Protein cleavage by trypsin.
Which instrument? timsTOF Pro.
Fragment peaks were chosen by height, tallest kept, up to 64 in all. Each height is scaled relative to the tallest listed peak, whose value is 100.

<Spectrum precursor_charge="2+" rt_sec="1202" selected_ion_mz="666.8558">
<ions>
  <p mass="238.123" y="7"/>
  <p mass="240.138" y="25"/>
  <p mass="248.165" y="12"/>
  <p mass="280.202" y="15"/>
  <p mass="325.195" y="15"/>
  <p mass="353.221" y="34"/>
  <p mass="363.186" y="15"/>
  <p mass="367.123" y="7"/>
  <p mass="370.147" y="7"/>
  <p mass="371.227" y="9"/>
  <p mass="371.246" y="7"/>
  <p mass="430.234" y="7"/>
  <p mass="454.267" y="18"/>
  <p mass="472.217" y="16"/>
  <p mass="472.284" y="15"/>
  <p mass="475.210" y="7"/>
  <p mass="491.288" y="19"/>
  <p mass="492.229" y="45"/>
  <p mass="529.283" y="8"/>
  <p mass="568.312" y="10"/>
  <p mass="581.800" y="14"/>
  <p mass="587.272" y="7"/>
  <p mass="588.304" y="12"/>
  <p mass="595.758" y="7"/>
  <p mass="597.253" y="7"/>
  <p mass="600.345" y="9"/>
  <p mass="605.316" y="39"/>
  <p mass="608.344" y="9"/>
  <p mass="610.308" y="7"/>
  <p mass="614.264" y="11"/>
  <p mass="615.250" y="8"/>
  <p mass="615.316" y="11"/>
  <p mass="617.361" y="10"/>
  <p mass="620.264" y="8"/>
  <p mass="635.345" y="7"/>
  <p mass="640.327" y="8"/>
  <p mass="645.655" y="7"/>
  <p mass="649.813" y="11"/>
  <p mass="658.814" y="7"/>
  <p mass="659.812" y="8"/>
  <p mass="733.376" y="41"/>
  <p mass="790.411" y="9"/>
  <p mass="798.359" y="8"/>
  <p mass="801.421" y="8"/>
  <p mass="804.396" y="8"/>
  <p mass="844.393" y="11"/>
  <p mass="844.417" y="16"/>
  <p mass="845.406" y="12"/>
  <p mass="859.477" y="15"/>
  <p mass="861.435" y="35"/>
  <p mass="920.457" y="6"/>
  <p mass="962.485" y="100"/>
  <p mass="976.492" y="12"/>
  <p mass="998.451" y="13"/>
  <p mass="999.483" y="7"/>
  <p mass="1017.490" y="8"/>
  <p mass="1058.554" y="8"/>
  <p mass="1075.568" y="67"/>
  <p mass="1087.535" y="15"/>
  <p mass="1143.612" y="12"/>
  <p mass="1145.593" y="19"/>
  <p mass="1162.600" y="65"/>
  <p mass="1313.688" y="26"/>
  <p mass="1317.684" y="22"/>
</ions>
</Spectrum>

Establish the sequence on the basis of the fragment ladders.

Taking the precursor at m/z 666.8558 with its charge of 2+, we get a neutral mass of 1331.697 Da.

Take water plus a proton (19.018) as the start and read the y series from the C-terminus:
y2 248.165: +229.147 = a gap, perhaps K + T
y3 363.186: +115.021 = D
y4 492.229: +129.043 = E
y5 605.316: +113.087 = L/I
y6 733.376: +128.060 = Q
y7 861.435: +128.059 = Q
y8 962.485: +101.050 = T
y9 1075.568: +113.083 = L/I
y10 1162.600: +87.032 = S
Gap between the last y ion and the whole peptide (MH+): 170.10 = L/I with the terminal +57.02

Here is the b series, read from the N-terminus and starting from a proton (1.007):
b(n) 371.227: +370.220 = residues not identified by this step
b(n) 472.284: +101.057 = T
b(n) 600.345: +128.061 = Q

What the steps support is [+57.0215]-LSLTQQLED{229.147}; they leave the rest open. Each L may be isoleucine.

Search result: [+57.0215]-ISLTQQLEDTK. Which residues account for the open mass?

- TK: calculated 229.143, observed 229.147
Total: 1331.693 Da calculated, 1331.697 Da from the precursor.

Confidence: 0.85
Assigned peaks:
240.138: b2-H2O
248.165: y2
353.221: b3-H2O
363.186: y3
371.227: b3
430.234: internal SLTQ
454.267: b4-H2O
472.284: b4
475.210: y4-NH3
492.229: y4
529.283: y9-H2O++
581.800: y10++
600.345: b5
605.316: y5
733.376: y6
844.393: y7-NH3
861.435: y7
962.485: y8
1058.554: y9-NH3
1075.568: y9
1162.600: y10